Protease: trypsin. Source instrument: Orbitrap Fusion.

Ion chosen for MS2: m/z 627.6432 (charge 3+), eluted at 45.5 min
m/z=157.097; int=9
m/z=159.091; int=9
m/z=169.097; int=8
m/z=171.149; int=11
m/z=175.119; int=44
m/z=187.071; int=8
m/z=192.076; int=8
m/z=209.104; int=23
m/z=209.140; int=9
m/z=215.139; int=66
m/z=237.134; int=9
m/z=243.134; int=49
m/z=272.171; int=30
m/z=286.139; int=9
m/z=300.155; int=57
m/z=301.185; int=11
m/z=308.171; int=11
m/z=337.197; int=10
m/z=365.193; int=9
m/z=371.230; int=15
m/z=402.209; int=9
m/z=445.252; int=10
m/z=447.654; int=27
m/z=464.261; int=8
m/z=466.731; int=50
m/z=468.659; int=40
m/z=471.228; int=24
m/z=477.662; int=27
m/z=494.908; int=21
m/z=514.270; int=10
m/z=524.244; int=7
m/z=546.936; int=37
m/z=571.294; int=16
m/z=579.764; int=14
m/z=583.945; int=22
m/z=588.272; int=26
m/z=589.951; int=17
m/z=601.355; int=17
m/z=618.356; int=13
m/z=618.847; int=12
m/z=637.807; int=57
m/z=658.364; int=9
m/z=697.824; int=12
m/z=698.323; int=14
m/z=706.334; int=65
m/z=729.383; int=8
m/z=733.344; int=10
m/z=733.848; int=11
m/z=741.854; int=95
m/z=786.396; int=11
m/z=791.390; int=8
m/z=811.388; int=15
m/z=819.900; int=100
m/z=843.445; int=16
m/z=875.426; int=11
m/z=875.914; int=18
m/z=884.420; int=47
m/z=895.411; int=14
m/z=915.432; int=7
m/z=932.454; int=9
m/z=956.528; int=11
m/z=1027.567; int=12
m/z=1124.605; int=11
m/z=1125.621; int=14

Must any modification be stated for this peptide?
No, there is none to report.

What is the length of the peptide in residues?
It contains 17 residues.

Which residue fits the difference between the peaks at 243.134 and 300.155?
Gap of 57.021 observed, consistent with residue mass 57.021 for glycine (G).

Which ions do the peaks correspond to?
[(175.119, "y1"), (445.252, "y4"), (601.355, "y5"), (402.209, "y7 2+"), (932.454, "y8"), (466.731, "y8 2+"), (524.244, "y9 2+"), (588.272, "y10 2+"), (637.807, "y11 2+"), (706.334, "y12 2+"), (741.854, "y13 2+"), (791.390, "y14 2+"), (819.900, "y15 2+"), (546.936, "y15 3+"), (884.420, "y16 2+"), (589.951, "y16 3+"), (243.134, "b2"), (300.155, "b3"), (915.432, "y8-NH3"), (579.764, "y10-NH3 2+"), (697.824, "y12-NH3 2+"), (733.344, "y13-NH3 2+"), (811.388, "y15-NH3 2+"), (875.914, "y16-NH3 2+"), (215.139, "a2"), (157.097, "GV internal"), (187.071, "EG internal"), (209.104, "AH internal"), (209.140, "HV-CO internal"), (237.134, "HV internal"), (286.139, "EGV internal"), (308.171, "VAH internal"), (365.193, "HVQ internal"), (698.323, "y12-NH3 2+ M+1"), (733.848, "y13-NH3 2+ M+1")]

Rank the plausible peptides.
IEGVAHVQDESDRNGVR (99%)
Another precursor seems to contribute: KPALNAAIANNR, 2+, precursor 626.86. Ions: y6 658.364, y8 843.445, y9 956.528, y10 1027.567